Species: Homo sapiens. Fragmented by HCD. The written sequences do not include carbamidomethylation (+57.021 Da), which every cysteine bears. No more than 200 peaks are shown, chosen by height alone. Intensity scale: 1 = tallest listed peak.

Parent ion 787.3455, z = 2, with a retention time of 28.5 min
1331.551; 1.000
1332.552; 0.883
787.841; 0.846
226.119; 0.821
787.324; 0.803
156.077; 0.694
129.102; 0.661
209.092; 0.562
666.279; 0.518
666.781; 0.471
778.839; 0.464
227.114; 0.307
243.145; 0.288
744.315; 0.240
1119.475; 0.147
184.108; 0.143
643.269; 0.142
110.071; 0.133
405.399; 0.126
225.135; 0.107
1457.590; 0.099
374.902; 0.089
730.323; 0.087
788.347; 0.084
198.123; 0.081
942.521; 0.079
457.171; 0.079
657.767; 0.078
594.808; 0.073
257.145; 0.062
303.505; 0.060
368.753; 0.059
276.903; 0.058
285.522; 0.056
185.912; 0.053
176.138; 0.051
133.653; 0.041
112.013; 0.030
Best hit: NKPDNGGFTSVDDAH
Confidence: 0.99
Modifications: none; Chemical formula: C65H96N20O26; Theoretical neutral mass: 1572.6805 Da; Mass error: -2.6 ppm; Matched intensity: 61%; Protein match: Histidine ammonia-lyase (HAL, P42357); Taxon: Homo sapiens; Measured neutral mass: 1572.676 Da; Order taken from the database: P3-D4, N5-F8, S10-V11
Matched peaks: y13 at 1331.551, y13 iso1 at 1332.552, b2-NH3 at 226.119, y1 at 156.077, y13(2+) at 666.279, y13(2+) iso1 at 666.781, parent-NH3(2+) at 778.839, y2 at 227.114, b2 at 243.145, y7 at 744.315, y11 at 1119.475, y6 at 643.269, Imm-H at 110.071, b2-H2O at 225.135, y14(2+) at 730.323, y4 at 457.171, y13-NH3(2+) at 657.767